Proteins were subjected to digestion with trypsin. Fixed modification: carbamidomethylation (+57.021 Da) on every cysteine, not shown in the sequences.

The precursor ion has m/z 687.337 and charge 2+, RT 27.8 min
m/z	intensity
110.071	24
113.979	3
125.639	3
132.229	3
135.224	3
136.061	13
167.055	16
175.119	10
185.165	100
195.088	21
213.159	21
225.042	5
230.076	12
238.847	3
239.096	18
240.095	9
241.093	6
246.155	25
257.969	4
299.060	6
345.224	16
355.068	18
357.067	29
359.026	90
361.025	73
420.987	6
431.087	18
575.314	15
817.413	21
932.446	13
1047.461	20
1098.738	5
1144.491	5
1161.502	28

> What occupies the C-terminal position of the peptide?
Arginine (R).

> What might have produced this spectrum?
1) LVNDDNQTEVAR - 0.99

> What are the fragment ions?
y1: 175.119
y2: 246.155
y3: 345.224
y5: 575.314
y7: 817.413
y8: 932.446
y9: 1047.461
y10: 1161.502
b2: 213.159
y10-NH3: 1144.491
a2: 185.165
int. ND: 230.076

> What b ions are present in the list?
b2.

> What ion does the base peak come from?
The peak at m/z 185.165 comes from a2, that is, the first 2 residues (LV), charge 1+, minus CO.

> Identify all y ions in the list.
y1, y2, y3, y5, y7, y8, y9 and y10.

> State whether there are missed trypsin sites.
None were missed.